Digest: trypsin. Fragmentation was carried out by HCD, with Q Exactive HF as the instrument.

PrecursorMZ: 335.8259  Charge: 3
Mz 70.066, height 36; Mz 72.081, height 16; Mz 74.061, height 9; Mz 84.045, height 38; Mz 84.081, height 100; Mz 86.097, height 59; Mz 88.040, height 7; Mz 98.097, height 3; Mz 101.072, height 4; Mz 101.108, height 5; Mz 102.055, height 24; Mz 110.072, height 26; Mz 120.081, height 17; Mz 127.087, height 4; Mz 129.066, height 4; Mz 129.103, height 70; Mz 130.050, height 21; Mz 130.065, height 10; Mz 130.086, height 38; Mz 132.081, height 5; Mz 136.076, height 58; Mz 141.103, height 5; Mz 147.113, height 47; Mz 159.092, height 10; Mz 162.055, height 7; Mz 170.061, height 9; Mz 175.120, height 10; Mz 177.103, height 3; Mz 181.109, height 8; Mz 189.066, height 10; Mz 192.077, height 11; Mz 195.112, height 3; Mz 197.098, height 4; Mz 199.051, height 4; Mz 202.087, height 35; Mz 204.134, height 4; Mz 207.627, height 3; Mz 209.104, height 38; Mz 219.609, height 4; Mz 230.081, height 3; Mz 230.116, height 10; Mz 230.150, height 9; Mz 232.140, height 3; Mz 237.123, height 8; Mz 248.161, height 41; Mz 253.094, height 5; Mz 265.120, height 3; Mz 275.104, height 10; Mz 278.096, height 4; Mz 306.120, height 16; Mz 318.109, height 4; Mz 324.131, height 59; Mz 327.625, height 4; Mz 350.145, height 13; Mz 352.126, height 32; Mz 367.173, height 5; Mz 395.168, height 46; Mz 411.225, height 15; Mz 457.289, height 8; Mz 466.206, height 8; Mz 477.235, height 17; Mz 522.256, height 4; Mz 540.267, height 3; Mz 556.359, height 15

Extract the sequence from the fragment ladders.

The precursor appears at m/z 335.8259 with charge 3+; its neutral mass is 1004.456 Da.

y series, read from the C-terminus, beginning at water plus a proton (19.018):
y1 147.113: +128.095 = K
y2 248.161: +101.048 = T
y3 411.225: +163.064 = Y
y4 540.267: +129.042 = E
From: last y ion; to: whole peptide (MH+); difference: 465.20 = residues not identified by this step

b series, reading in from the N-terminus, initial value a proton (1.007):
b2 209.104: +208.097 = possibly A + H (order not shown)
b3 324.131: +115.027 = D
b4 395.168: +71.037 = A
b5 466.206: +71.038 = A

Result: <208.097>DAAEYTK, incomplete where a mass is shown.

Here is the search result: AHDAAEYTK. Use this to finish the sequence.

AH weighs 208.096, for the gap of 208.097.
Total: 1004.456 Da calculated, 1004.456 Da from the precursor.

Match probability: 0.99
Marked peaks:
  147.11 y1+
  74.06 y1++
  248.16 y2+
  411.23 y3+
  540.27 y4+
  209.10 b2+
  324.13 b3+
  395.17 b4+
  466.21 b5+
  129.10 y1-H2O+
  130.09 y1-NH3+
  230.15 y2-H2O+
  522.26 y4-H2O+
  306.12 b3-H2O+
  181.11 a2+
  367.17 a4+
  84.05 immonium E-H2O
  84.08 immonium K-NH3
  88.04 immonium D
  101.11 immonium K
  102.06 immonium E
  110.07 immonium H
  136.08 immonium Y